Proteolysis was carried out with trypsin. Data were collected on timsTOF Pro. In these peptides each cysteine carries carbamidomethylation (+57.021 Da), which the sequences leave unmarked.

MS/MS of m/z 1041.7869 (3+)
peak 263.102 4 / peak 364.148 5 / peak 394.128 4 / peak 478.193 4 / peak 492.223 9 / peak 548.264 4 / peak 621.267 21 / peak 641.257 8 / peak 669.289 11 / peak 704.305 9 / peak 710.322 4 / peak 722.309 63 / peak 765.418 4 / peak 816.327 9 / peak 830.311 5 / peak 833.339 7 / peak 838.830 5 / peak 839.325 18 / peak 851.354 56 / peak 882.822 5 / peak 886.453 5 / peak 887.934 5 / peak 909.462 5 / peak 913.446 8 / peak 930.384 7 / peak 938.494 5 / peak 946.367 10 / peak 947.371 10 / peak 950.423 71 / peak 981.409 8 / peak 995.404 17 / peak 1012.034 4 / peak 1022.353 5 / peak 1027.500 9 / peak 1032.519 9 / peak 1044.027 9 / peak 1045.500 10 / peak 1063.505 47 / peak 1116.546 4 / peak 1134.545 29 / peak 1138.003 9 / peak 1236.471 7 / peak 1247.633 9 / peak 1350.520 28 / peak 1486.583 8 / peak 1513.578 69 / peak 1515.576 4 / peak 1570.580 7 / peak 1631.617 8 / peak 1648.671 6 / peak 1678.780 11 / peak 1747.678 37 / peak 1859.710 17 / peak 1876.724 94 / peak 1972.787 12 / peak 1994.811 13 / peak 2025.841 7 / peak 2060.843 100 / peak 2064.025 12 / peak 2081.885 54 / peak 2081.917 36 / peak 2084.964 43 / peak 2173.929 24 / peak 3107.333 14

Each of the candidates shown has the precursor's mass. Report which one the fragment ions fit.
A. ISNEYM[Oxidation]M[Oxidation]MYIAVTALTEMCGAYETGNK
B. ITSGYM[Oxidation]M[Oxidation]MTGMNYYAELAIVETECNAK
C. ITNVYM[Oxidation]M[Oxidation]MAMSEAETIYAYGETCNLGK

B, ITSGYM[Oxidation]M[Oxidation]MTGMNYYAELAIVETECNAK. Number of matched b and y ions: 1 for A, 18 for B and 0 for C.

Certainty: probable
Other possibilities: ITSGYM[Oxidation]MM[Oxidation]TGMNYYAELAIVETECNAK [unlikely]
Peak identities (top candidate): int(YAE) (364.148); y4 (492.223); y5 (621.267); b6 (669.289); y6-H2O (704.305); y6 (722.309); b7 (816.327); y7-H2O (833.339); y7 (851.354); b8 (947.371); y8 (950.423); y9-H2O (1045.500); y9 (1063.505); y10 (1134.545); b11 (1236.471); y11 (1247.633); b12 (1350.520); b13 (1513.578); b15 (1747.678); b16-NH3 (1859.710); b16 (1876.724); b17-NH3 (1972.787); b18 (2060.843); b19 (2173.929)